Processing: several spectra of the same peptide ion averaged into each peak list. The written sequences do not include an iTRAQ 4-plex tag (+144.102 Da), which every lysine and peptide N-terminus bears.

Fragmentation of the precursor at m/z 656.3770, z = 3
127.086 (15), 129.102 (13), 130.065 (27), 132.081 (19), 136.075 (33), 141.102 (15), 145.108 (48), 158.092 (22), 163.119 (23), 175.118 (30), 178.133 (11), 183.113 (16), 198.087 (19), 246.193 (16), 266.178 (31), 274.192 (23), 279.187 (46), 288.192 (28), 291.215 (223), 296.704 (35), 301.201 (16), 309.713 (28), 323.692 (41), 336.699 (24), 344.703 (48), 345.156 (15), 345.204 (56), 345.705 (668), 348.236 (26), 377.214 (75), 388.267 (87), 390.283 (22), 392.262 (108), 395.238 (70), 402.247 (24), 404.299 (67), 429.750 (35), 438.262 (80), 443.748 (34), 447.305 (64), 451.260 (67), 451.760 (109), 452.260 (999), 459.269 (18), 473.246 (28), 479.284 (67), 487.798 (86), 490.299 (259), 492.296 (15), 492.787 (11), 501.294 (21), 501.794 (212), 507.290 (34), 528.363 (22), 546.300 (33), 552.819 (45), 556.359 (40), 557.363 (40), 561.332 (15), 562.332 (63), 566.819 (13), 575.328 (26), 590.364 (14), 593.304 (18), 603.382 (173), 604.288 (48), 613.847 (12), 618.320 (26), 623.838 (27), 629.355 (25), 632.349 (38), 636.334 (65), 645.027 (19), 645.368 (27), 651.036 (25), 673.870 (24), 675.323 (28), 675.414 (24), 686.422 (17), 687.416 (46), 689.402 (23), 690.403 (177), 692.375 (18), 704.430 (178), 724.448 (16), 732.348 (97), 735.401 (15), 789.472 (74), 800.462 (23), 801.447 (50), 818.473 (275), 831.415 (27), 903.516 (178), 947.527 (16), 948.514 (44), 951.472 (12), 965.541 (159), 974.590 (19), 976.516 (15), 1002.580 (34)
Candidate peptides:
* KGTDVNVFNTILTTR (99%)
PTMs: only the fixed ones
Formula: C81[13C]6H147N23[15N]2O26
Bond coverage: 11 of 14
Fragment assignments: 452.260: b6(2+), 345.705: b4(2+), 818.473: y7, 490.299: y4, 501.794: b7(2+), 704.430: y6, 903.516: b6, 690.403: b4, 603.382: y5, 965.541: y8, 377.214: y3, 789.472: b5, 395.238: b5(2+), 801.447: y7-NH3, 145.108: cleaved tag, 279.187: b3-H2O(2+), 948.514: y8-NH3, 557.363: b3-H2O, 632.349: b9(2+), 443.748: b6-NH3(2+), 1002.580: b7, 175.118: y1, 288.192: b3(2+), 623.838: b9-NH3(2+), 575.328: b8(2+), 673.870: b10-H2O(2+), 336.699: b4-H2O(2+), 800.462: y7-H2O, 158.092: y1-NH3, 974.590: a7, 686.422: y6-H2O, 947.527: y8-H2O, 566.819: b8-NH3(2+), 492.787: b7-H2O(2+)

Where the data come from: The sample was taken from Plasmodium falciparum. Fragment ions were generated by HCD.